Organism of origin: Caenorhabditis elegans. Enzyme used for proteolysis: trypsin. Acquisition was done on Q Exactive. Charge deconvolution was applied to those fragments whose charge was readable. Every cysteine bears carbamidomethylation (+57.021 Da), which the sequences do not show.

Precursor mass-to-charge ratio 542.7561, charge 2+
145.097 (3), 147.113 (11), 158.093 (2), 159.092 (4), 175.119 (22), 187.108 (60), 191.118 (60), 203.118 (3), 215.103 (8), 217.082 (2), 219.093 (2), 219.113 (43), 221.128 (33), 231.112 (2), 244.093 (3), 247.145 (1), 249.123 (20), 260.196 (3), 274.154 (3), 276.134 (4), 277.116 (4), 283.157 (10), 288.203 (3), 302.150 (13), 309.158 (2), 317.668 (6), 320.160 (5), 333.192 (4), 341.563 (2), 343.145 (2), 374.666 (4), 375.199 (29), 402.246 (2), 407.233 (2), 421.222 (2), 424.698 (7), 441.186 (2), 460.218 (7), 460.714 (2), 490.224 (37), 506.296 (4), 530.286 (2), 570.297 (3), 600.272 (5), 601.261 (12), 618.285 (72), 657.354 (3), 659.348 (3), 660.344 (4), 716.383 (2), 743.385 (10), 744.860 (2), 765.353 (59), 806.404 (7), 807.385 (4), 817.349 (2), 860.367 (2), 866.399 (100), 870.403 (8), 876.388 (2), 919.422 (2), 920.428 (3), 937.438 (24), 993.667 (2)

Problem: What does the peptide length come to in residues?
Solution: 9 residues.

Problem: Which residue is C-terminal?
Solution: Residue: arginine (R).

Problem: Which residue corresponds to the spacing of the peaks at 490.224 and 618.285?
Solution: Here the gap is 128.061, a match for glutamine (Q) with its residue mass of 128.059.

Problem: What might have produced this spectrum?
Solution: FATFQDAER
Certainty: 99%
Close rivals: none

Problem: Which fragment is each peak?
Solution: 175.12: y1 | 375.20: y3 | 490.22: y4 | 618.29: y5 | 765.35: y6 | 866.40: y7 | 937.44: y8 | 219.11: b2 | 320.16: b3 | 158.09: y1-17 | 600.27: y5-18 | 601.26: y5-17 | 374.67: y6-17^2 | 424.70: y7-18^2 | 919.42: y8-18 | 460.22: y8-18^2 | 460.71: y8-17^2 | 302.15: b3-18 | 191.12: a2 | 221.13: internal TF-28 | 231.11: internal TF-18 | 244.09: internal QD | 249.12: internal TF | 276.13: internal FQ

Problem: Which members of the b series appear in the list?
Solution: b2 and b3.

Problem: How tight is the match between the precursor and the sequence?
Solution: The m/z should be 542.7565 in theory, so the error is -0.8 ppm.

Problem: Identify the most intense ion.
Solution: m/z 866.399 is y7: the last 7 residues (TFQDAER), charge 1+.

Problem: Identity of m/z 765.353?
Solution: m/z 765.353 is y6: the last 6 residues (FQDAER), charge 1+.